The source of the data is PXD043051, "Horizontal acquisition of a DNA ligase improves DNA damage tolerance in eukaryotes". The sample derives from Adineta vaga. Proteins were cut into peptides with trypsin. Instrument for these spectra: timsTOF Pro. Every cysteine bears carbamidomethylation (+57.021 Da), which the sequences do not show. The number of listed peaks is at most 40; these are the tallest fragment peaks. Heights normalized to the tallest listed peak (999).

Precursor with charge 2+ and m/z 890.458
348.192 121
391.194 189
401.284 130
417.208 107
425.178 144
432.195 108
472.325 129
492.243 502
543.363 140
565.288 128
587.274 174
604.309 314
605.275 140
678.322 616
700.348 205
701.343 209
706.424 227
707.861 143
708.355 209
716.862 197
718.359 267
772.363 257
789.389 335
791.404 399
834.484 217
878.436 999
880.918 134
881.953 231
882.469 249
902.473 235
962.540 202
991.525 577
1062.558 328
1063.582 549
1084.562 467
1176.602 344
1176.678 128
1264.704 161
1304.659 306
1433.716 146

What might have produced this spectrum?
* SFIQQNAISLWTTDR - 0.99

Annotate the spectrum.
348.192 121 b3
391.194 189 y3
401.284 130 none
417.208 107 none
425.178 144 none
432.195 108 none
472.325 129 none
492.243 502 y4
543.363 140 none
565.288 128 none
587.274 174 none
604.309 314 b5
605.275 140 none
678.322 616 y5
700.348 205 b6-H2O
701.343 209 none
706.424 227 none
707.861 143 y12-H2O²⁺
708.355 209 y12-NH3²⁺
716.862 197 y12²⁺
718.359 267 b6
772.363 257 b7-NH3
789.389 335 b7
791.404 399 y6
834.484 217 none
878.436 999 y7
880.918 134 none
881.953 231 none
882.469 249 none
902.473 235 b8
962.540 202 none
991.525 577 y8
1062.558 328 y9
1063.582 549 none
1084.562 467 none
1176.602 344 y10
1176.678 128 none
1264.704 161 none
1304.659 306 y11
1433.716 146 none

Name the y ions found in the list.
y3, y4, y5, y6, y7, y8, y9, y10, y11 and y12.

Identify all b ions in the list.
b3, b5, b6, b7 and b8.